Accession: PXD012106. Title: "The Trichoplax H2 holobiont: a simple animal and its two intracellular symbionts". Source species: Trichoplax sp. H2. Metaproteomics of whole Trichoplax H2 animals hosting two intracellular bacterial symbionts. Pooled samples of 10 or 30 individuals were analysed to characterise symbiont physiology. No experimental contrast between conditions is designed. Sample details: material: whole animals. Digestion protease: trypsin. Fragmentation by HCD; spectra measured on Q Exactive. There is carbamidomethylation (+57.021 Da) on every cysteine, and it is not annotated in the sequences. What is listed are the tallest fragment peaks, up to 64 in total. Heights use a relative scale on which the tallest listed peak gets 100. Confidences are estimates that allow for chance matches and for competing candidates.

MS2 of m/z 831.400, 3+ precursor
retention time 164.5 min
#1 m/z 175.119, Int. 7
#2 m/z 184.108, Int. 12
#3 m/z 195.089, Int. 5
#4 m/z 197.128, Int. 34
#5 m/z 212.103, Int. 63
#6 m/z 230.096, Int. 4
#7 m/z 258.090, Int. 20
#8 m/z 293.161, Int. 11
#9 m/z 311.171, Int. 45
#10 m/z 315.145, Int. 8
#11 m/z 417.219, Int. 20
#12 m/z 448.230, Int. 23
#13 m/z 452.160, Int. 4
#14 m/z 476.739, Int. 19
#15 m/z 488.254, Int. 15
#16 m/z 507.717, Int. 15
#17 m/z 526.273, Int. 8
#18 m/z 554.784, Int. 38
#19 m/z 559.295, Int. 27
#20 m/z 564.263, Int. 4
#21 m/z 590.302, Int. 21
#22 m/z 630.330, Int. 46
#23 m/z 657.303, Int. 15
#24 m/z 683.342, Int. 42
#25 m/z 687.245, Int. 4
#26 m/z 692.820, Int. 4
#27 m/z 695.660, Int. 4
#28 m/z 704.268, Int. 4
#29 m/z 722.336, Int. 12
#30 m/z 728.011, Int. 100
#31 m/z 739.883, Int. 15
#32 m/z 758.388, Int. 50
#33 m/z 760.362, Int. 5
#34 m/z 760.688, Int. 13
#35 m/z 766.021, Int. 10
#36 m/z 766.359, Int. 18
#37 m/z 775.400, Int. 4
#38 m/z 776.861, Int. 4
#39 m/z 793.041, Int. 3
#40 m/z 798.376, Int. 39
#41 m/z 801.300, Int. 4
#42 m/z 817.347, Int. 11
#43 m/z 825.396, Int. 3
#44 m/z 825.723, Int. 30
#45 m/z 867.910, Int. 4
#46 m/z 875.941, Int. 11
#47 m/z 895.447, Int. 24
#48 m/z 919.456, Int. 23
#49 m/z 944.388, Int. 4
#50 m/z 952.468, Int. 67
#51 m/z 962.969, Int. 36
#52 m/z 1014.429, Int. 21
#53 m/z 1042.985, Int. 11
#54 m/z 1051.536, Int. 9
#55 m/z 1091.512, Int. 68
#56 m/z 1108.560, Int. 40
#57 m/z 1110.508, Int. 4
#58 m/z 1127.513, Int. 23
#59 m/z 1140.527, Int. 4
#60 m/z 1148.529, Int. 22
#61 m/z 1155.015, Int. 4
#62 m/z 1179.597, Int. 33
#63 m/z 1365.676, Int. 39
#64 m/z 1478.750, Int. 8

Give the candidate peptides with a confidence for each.
VPNPCSSSNAIWAGVGHQAAAGGGAR
Estimated probability: 99%

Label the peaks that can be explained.
y(23)(3+) (728.011), y(23)(2+) (1091.512), y(11) (952.468), PN internal (212.103), y(9) (758.388), y(8) (630.330), b(3) (311.171), y(15)(2+) (683.342), y(13) (1108.560), y(15) (1365.676), y(25)(3+) (798.376), y(13)(2+) (554.784), y(21)(2+) (962.969), b(2) (197.128), y(14) (1179.597), p-NH3(3+) (825.723), y(7) (559.295), y(10) (895.447), b(11) (1127.513), y(10)(2+) (448.230), y(20)(2+) (919.456), y(24)(2+) (1148.529), y(14)(2+) (590.302), b(10) (1014.429), PC internal (258.090), y(5) (417.219), y(11)(2+) (476.739), y(24)(3+) iso1 (766.359), y(16)(2+) (739.883), y(6) (488.254), PN-CO internal (184.108), y(19)(2+) (875.941), b(3)-H2O (293.161), y(22)(2+) (1042.985), y(24)(3+) (766.021), y(12) (1051.536), y(12)(2+) (526.273), y(16) (1478.750), WAG internal (315.145), y(1) (175.119), GH internal (195.089), PC-CO internal (230.096), b(17)(2+) (867.910), y(17)(2+) (775.400), p-H2O(3+) (825.396)